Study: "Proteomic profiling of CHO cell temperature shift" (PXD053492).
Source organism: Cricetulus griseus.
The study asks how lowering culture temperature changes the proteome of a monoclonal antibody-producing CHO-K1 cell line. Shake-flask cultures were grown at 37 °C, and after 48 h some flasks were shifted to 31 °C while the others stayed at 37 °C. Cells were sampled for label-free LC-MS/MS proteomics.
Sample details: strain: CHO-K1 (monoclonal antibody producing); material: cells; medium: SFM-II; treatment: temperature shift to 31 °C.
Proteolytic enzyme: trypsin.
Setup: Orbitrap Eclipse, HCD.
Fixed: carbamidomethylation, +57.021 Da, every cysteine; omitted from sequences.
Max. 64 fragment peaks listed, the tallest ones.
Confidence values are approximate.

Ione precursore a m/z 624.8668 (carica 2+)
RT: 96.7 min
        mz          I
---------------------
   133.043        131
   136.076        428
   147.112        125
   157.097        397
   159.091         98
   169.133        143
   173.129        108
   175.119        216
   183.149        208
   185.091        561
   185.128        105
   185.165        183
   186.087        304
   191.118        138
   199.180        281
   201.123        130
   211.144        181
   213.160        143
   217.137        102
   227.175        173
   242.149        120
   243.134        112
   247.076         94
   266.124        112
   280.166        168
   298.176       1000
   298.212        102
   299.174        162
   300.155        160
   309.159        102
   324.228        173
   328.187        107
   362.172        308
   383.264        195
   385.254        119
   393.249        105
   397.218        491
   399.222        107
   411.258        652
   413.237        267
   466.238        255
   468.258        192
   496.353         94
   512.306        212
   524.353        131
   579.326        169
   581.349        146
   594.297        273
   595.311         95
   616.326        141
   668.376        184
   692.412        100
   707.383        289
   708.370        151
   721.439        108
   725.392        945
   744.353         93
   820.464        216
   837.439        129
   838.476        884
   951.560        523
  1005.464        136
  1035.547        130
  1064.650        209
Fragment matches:
157.097,a(2)
173.129,internal SL-CO
183.149,internal PI-CO
185.091,b(2)
185.128,internal LA
199.180,internal IL-CO
201.123,internal SL
211.144,internal PI
227.175,internal IL
242.149,y(2)-H2O
243.134,y(2)-NH3
266.124,internal HQ
280.166,b(3)-H2O
298.176,b(3)
324.228,internal PIL
383.264,a(4)
393.249,b(4)-H2O
397.218,y(3)
411.258,b(4)
468.258,y(4)
668.376,y(6)
707.383,y(7)-H2O
708.370,y(7)-NH3
725.392,y(7)
820.464,y(8)-H2O
838.476,y(8)
951.560,y(9)
1064.650,y(10)
ID: SPILLGSLAHQI - confident
Modifications: none
Molecular formula: C57H97N15O16
Theoretical neutral mass: 1247.7238 Da
Mass error: -3.8 ppm
Share of listed intensity explained: 61%
Cleavages seen: 7 of 11
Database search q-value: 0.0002
Peptide ends: one end was not made by the enzyme
Order not fixed by the main ion series: S1-P2, S7-L8, H10-I12